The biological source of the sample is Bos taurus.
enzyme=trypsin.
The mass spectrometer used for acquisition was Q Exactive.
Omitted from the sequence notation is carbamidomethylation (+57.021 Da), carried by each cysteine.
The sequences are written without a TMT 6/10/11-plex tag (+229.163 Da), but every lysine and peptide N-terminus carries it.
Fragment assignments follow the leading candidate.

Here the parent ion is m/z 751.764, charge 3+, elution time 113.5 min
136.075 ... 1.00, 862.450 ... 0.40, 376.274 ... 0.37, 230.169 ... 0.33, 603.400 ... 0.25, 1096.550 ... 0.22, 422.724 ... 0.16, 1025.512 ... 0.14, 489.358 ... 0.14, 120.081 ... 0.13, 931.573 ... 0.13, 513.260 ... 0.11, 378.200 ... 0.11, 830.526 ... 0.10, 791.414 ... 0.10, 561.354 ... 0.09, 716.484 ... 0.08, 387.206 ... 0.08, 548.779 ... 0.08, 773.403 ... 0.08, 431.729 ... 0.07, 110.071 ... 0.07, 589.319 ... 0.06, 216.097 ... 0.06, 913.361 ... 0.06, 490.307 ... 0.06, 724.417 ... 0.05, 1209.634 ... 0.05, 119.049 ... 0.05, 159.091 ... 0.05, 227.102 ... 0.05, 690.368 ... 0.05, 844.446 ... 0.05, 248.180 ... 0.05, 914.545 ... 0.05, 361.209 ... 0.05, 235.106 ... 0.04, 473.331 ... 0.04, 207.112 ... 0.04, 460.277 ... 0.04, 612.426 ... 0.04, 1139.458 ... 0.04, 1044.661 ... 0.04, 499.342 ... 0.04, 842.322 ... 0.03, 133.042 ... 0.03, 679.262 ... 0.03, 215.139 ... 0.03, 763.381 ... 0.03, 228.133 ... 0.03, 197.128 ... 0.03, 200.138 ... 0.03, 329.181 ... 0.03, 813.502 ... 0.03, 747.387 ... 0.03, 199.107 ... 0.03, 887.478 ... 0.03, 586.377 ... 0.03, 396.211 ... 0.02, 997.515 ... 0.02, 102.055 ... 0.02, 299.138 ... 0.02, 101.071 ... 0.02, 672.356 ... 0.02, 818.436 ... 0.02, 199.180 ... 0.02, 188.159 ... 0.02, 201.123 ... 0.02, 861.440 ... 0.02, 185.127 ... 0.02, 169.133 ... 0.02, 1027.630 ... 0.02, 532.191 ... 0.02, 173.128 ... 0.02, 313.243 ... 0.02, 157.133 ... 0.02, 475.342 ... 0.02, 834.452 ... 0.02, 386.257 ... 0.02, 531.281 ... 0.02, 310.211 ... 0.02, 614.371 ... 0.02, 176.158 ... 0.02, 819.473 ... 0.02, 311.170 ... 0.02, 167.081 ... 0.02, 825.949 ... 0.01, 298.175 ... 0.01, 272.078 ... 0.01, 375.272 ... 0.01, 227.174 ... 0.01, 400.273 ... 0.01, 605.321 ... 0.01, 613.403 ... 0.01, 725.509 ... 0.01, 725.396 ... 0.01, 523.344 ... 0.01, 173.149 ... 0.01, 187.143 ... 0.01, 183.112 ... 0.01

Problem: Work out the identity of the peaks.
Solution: 376.274: y1 +K | 489.358: y2 +L | 603.400: y3 +N | 716.484: y4 +L | 830.526: y5 +N | 931.573: y6 +T | 1044.661: y7 +L | 361.209: b1 +M | 460.277: b2 +V | 589.319: b3 +E | 690.368: b4 +T | 791.414: b5 +T | 862.450: b6 +A | 1025.512: b7 +Y | 1096.550: b8 +A | 1209.634: b9 +L | 586.377: y3-NH3 | 813.502: y5-NH3 | 914.545: y6-NH3 | 1027.630: y7-NH3 | 672.356: b4-H2O | 773.403: b5-H2O | 844.446: b6-H2O | 834.452: a6 | 997.515: a7 | 157.133: internal AL-CO | 185.127: internal AL | 187.143: internal LT-CO | 197.128: internal LT-H2O | 199.180: internal LL-CO | 200.138: internal NL-CO | 207.112: internal AY-CO | 215.139: internal LT | 216.097: internal TN | 227.174: internal LL | 228.133: internal NL | 235.106: internal AY | 311.170: internal LTN-H2O | 329.181: internal LTN | 102.055: immonium E | 136.075: immonium Y | 230.169: cleaved tag

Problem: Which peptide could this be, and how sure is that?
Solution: MVETTAYALLTNLNLK [90%]

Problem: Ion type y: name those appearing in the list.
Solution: y1, y2, y3, y4, y5, y6 and y7.

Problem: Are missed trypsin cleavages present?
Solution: Missed cleavages: none.